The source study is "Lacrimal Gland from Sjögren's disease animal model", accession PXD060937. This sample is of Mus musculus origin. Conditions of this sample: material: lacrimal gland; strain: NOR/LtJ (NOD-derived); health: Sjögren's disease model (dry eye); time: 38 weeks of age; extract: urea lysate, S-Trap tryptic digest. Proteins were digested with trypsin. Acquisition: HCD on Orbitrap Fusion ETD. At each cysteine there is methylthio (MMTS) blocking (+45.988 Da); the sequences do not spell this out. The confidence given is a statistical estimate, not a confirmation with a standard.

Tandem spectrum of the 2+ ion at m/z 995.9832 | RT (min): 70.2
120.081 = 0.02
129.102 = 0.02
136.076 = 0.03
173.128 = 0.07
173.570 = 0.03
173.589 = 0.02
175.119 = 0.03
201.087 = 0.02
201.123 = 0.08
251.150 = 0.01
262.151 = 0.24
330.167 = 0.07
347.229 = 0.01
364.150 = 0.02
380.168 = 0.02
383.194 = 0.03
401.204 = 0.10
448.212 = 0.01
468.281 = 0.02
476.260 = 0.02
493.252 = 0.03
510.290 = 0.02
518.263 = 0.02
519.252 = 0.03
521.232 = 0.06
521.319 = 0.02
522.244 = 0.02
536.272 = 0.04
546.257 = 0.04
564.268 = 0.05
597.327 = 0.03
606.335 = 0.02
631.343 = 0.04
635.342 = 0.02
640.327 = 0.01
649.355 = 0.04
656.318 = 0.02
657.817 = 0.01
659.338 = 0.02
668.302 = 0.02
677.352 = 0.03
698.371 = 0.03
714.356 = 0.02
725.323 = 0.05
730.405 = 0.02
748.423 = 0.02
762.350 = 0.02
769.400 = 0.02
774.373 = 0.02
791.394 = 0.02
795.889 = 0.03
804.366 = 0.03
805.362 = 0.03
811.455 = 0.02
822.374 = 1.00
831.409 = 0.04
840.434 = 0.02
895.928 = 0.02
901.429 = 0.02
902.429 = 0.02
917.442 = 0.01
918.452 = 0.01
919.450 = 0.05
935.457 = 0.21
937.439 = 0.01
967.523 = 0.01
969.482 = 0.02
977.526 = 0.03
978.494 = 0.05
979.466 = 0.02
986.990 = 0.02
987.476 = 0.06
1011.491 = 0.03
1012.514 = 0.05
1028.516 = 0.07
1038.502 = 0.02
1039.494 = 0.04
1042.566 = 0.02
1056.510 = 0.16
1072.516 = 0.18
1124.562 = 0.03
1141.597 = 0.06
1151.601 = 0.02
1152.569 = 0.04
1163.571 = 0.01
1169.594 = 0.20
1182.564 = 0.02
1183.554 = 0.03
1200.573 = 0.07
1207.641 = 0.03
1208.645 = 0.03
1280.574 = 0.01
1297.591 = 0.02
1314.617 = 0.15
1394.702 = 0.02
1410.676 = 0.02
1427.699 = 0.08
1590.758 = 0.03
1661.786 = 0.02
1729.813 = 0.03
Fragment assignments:
175.12 y1+ +R
262.15 y2+ +S
521.23 y5+ +GSD
668.30 y6+ +F
725.32 y7+ +G
822.37 y8+ +P
935.46 y9+ +L
1072.52 y10+ +H
1200.57 y11+ +Q
1314.62 y12+ +N
657.82 y12++
1427.70 y13+ +L
714.36 y13++
1590.76 y14+ +Y
795.89 y14++
831.41 y15++ +A
895.93 y16++ +E
201.12 b2+ +SL
330.17 b3+ +E
401.20 b4+ +A
564.27 b5+ +Y
677.35 b6+ +L
791.39 b7+ +N
919.45 b8+ +Q
1056.51 b9+ +H
1169.59 b10+ +L
1729.81 b16+
804.37 y8-H2O+
917.44 y9-H2O+
1182.56 y11-H2O+
1183.55 y11-NH3+
1297.59 y12-NH3+
1410.68 y13-NH3+
383.19 b4-H2O+
546.26 b5-H2O+
659.34 b6-H2O+
774.37 b7-NH3+
902.43 b8-NH3+
1038.50 b9-H2O+
1039.49 b9-NH3+
1152.57 b10-NH3+
173.13 a2+
536.27 a5+
649.36 a6+
1028.52 a9+
1141.60 a10+
986.99 precursor-H2O++
987.48 precursor-NH3++
201.09 int(EA)
251.15 int(HL)
364.15 int(EAY)
380.17 int(NQH)
476.26 int(QHLP)
493.25 int(LNQH)
120.08 imm. F
136.08 imm. Y
918.45 y9-H2O+ 13C
Plausible peptides:
1) SLEAYLNQHLPGFGSDSR	confident, 99%
PTMs: none | Chemical formula: C87H131N25O29 | Calculated mass: 1989.9545 Da | Explained intensity: 81% | Bond coverage: 14 of 17 | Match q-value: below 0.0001 | Organism: Mus musculus | Observed mass: 1989.952 Da | Residues whose order the peaks leave open: S1-L2, G14-D16